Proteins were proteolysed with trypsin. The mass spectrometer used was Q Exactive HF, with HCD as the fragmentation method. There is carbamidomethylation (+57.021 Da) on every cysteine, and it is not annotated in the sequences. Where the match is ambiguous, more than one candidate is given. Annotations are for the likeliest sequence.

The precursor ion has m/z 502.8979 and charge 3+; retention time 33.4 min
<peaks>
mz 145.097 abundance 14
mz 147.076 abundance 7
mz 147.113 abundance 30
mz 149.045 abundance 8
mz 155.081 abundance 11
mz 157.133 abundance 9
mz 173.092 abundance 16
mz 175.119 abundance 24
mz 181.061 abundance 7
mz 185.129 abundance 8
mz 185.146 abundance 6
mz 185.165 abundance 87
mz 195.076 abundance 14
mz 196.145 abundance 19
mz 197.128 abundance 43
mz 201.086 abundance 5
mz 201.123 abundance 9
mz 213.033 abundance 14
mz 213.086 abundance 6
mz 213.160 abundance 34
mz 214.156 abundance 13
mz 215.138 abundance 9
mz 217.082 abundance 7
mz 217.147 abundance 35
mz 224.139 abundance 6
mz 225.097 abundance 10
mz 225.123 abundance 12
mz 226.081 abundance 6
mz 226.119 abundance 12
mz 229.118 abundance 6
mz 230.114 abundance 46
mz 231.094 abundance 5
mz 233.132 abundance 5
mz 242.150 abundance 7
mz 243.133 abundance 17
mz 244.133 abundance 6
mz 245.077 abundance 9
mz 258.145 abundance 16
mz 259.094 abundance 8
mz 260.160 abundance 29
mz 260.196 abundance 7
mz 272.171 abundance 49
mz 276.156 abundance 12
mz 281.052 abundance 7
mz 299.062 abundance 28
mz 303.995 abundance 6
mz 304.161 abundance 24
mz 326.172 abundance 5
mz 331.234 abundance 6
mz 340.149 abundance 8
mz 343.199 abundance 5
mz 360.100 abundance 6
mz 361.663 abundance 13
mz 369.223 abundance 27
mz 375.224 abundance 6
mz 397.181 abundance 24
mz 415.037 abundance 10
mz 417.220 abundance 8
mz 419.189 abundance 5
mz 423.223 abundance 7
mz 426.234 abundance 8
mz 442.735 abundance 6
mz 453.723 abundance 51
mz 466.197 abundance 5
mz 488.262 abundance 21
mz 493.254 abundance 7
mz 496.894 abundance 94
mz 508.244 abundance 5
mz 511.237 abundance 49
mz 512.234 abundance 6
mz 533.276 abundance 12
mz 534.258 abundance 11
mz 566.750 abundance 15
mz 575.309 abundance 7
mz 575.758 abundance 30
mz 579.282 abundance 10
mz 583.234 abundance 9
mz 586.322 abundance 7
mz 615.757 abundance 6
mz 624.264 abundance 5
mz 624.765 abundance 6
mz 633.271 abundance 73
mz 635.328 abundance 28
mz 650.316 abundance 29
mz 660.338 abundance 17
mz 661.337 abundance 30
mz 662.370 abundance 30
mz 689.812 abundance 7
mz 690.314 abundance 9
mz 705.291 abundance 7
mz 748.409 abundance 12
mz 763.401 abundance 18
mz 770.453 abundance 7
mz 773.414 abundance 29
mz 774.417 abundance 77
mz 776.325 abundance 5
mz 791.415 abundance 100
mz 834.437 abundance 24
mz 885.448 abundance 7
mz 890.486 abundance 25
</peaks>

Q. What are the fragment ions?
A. 175.119 (y1 +R); 361.663 (y5^2); 397.181 (y6^2 +A); 453.723 (y7^2 +L); 511.237 (y8^2 +D); 575.758 (y9^2 +E); 633.271 (y10^2 +D); 689.812 (y11^2 +L); 242.150 (b2 +QL); 705.291 (y5-NH3); 776.325 (y6-NH3); 566.750 (y9-H2O^2); 624.264 (y10-H2O^2); 624.765 (y10-NH3^2); 224.139 (b2-H2O); 225.123 (b2-NH3); 340.149 (b3-NH3); 583.234 (b5-H2O); 214.156 (a2); 496.894 (precursor-H2O^3); 690.314 (y11^2 13C)

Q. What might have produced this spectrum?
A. QLDEDLAACCRR
Confidence in the match: 0.99
Competing matches: none
Probable second peptide in the scan: IVETTEALK/2 at m/z 502.29, with 147.113 (y1); 213.160 (b2); 260.196 (y2); 331.234 (y3); 662.370 (y6); 791.415 (y7); 890.486 (y8)